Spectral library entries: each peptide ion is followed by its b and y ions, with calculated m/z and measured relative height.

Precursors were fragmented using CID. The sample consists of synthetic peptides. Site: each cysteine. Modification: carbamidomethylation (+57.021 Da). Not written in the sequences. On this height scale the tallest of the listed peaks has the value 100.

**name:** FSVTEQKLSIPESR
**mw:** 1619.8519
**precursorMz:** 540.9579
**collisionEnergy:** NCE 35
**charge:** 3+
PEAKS
235.108: 4.0 (b2)
244.627: 20.0 (y4 2+)
262.151: 7.0 (y2)
301.169: 2.0 (y5 2+)
391.194: 4.0 (y3)
410.714: 1.0 (b7 2+)
435.224: 3.0 (b4)
465.274: 2.0 (y8 2+)
467.256: 5.0 (b8 2+)
488.246: 100.0 (y4)
510.772: 11.0 (b9 2+)
529.304: 9.0 (y9 2+)
564.266: 1.0 (b5)
567.314: 20.0 (b10 2+)
593.825: 6.0 (y10 2+)
601.330: 7.0 (y5)
644.349: 27.0 (y11 2+)
680.361: 2.0 (b12 2+)
688.362: 12.0 (y6)
692.325: 5.0 (b6)
693.883: 39.0 (y12 2+)
737.399: 9.0 (y13 2+)
801.446: 1.0 (y7)
820.420: 2.0 (b7)
933.504: 1.0 (b8)
1020.536: 6.0 (b9)
1133.620: 6.0 (b10)

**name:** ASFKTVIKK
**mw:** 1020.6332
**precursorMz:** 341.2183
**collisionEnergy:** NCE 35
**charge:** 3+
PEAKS
147.113: 5.0 (y1)
159.076: 13.0 (b2)
194.650: 4.0 (y3 2+)
244.184: 4.0 (y4 2+)
275.208: 5.0 (y2)
294.708: 8.0 (y5 2+)
317.682: 12.0 (b6 2+)
358.755: 4.0 (y6 2+)
388.292: 17.0 (y3)
432.289: 100.0 (y7 2+)
434.240: 2.0 (b4)
438.271: 2.0 (b8 2+)
475.805: 83.0 (y8 2+)
487.360: 2.0 (y4)
535.287: 3.0 (b5)
588.408: 5.0 (y5)
634.356: 3.0 (b6)

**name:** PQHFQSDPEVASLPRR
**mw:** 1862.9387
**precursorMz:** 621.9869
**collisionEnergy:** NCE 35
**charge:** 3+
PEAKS
226.119: 5.8 (b2)
363.178: 5.8 (b3)
399.751: 13.0 (y7 2+)
428.273: 4.3 (y3)
510.246: 5.8 (b4)
512.799: 87.0 (y9 2+)
533.733: 2.9 (b9 2+)
541.357: 2.9 (y4)
570.312: 2.9 (y10 2+)
583.267: 1.4 (b10 2+)
613.828: 17.4 (y11 2+)
638.305: 2.9 (b5)
677.857: 21.7 (y12 2+)
699.426: 1.4 (y6)
725.337: 1.4 (b6)
751.392: 59.4 (y13 2+)
819.921: 100.0 (y14 2+)
840.363: 31.9 (b7)
845.421: 2.9 (b15 2+)
1024.590: 8.7 (y9)
1066.459: 4.3 (b9)

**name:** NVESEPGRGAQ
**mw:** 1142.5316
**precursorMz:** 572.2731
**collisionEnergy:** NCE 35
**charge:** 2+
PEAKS
214.119: 24.0 (b2)
218.114: 1.0 (y2)
275.135: 2.0 (y3)
293.159: 2.0 (y6 2+)
343.161: 17.0 (b3)
430.193: 6.0 (b4)
431.236: 2.0 (y4)
463.720: 2.0 (b9 2+)
465.717: 7.0 (y9 2+)
488.258: 3.0 (y5)
499.239: 3.0 (b10 2+)
515.252: 6.0 (y10 2+)
559.236: 35.0 (b5)
585.310: 100.0 (y6)
714.353: 16.0 (y7)
801.385: 30.0 (y8)
869.411: 4.0 (b8)
930.428: 44.0 (y9)
997.470: 15.0 (b10)

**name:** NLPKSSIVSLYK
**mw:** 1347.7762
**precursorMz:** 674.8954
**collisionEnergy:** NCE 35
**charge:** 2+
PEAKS
228.134: 2.0 (b2)
310.176: 3.0 (y2)
510.292: 4.0 (y4)
512.805: 2.0 (y9 2+)
561.332: 100.0 (y10 2+)
609.361: 3.0 (y5)
617.874: 4.0 (y11 2+)
722.445: 2.0 (y6)
809.477: 5.0 (y7)
896.509: 20.0 (y8)
1024.604: 3.0 (y9)
1039.615: 3.0 (b10)
1121.656: 33.0 (y10)
1202.678: 3.0 (b11)

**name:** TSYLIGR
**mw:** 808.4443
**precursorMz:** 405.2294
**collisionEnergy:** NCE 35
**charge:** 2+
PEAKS
175.119: 17.0 (y1)
189.087: 36.0 (b2)
232.140: 20.0 (y2)
311.190: 22.0 (y5 2+)
345.224: 37.0 (y3)
352.150: 14.0 (b3)
354.706: 1.0 (y6 2+)
458.309: 43.0 (y4)
465.234: 19.0 (b4)
578.318: 9.0 (b5)
621.372: 100.0 (y5)
635.340: 4.0 (b6)
708.404: 4.0 (y6)

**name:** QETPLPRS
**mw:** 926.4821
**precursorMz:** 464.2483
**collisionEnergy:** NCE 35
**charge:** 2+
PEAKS
258.108: 5.5 (b2)
285.174: 21.8 (y5 2+)
335.698: 9.1 (y6 2+)
359.204: 40.0 (y3)
411.727: 5.5 (b7 2+)
456.209: 100.0 (b4)
472.288: 1.8 (y4)
569.341: 21.8 (y5)
670.388: 7.3 (y6)

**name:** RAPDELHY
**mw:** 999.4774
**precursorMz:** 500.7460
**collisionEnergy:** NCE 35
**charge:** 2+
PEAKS
182.081: 3.0 (y1)
228.146: 1.0 (b2)
319.140: 23.0 (y2)
341.680: 1.0 (b6 2+)
387.177: 4.0 (y6 2+)
410.209: 100.0 (b7 2+)
432.224: 15.0 (y3)
440.225: 26.0 (b4)
561.267: 10.0 (y4)
569.268: 33.0 (b5)
682.352: 99.0 (b6)
773.346: 2.0 (y6)
819.411: 5.0 (b7)
844.384: 1.0 (y7)

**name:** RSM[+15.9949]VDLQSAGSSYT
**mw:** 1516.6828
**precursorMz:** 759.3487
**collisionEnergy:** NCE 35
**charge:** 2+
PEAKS
283.129: 6.8 (y2)
370.161: 2.3 (y3)
391.176: 2.3 (b3)
423.711: 9.1 (b7 2+)
490.244: 6.8 (b4)
502.745: 4.5 (b9 2+)
514.214: 13.6 (y5)
531.256: 6.8 (b10 2+)
574.772: 4.5 (b11 2+)
585.251: 13.6 (y6)
605.271: 9.1 (b5)
618.288: 9.1 (b12 2+)
672.284: 22.7 (y7)
699.820: 100.0 (b13 2+)
718.355: 50.0 (b6)
800.342: 9.1 (y8)
846.414: 36.4 (b7)
913.426: 6.8 (y9)
933.446: 15.9 (b8)
1004.483: 54.5 (b9)
1028.453: 4.5 (y10)
1061.504: 13.6 (b10)
1148.536: 18.2 (b11)
1235.568: 20.5 (b12)

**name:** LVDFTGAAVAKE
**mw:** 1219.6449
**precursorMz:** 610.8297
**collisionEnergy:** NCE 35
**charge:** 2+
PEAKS
213.160: 18.0 (b2)
276.155: 17.0 (y2)
294.671: 2.0 (y6 2+)
328.187: 15.0 (b3)
347.193: 30.0 (y3)
373.706: 1.0 (y8 2+)
446.261: 18.0 (y4)
447.240: 14.0 (y9 2+)
475.255: 10.0 (b4)
504.753: 6.0 (y10 2+)
517.298: 22.0 (y5)
537.303: 33.0 (b11 2+)
554.288: 32.0 (y11 2+)
576.303: 46.0 (b5)
588.335: 29.0 (y6)
633.324: 5.0 (b6)
645.357: 39.0 (y7)
704.361: 16.0 (b7)
746.404: 32.0 (y8)
775.398: 20.0 (b8)
874.467: 42.0 (b9)
893.473: 20.0 (y9)
945.504: 59.0 (b10)
1008.500: 100.0 (y10)
1073.599: 21.0 (b11)
1107.568: 5.0 (y11)

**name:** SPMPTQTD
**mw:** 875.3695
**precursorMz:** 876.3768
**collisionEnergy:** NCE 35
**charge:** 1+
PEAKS
363.151: 3.0 (y3)
464.199: 2.0 (y4)
514.233: 5.0 (b5)
561.251: 100.0 (y5)
642.292: 22.0 (b6)
692.292: 31.0 (y6)
743.339: 13.0 (b7)
789.345: 3.0 (y7)